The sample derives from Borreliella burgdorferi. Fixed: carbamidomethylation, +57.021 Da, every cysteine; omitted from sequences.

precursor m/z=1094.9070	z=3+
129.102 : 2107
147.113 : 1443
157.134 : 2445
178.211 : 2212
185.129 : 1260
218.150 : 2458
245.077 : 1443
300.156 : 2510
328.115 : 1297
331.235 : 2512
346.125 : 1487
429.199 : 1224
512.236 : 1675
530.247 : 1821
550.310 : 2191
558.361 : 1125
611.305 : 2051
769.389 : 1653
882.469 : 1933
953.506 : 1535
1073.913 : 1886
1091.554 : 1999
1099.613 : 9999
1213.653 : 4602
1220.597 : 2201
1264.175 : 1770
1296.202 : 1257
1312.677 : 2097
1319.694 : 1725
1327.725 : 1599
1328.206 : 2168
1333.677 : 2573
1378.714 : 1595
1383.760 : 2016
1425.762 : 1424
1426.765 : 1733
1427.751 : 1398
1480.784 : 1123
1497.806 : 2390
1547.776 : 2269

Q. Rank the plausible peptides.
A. ALDETVQEAQKVLNM(+15.99)VNGLNPSNKDQVLAK (high)

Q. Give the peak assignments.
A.
y10+	1099.613
y3+	331.235
b3+	300.156
y2+	218.150
a2+	157.134
y14+	1497.806
y10++	550.310
y1-H2O+	129.102
b12+	1312.677
b6-H2O+	611.305
y13+	1383.760
b5+	530.247
b13+ isotope	1426.765
b5-H2O+	512.236
internal-DET	346.125
y1+	147.113
internal-DE	245.077
b13+	1425.762
y26++	1427.751
internal-DET-H2O	328.115
b2+	185.129
b4+	429.199
y5+	558.361
y14-NH3+	1480.784

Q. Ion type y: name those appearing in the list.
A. y1, y2, y3, y5, y10, y13, y14 and y26.

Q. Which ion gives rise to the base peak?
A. That's y10+ at m/z 1099.613, in other words the last 10 residues (PSNKDQVLAK), charge 1+.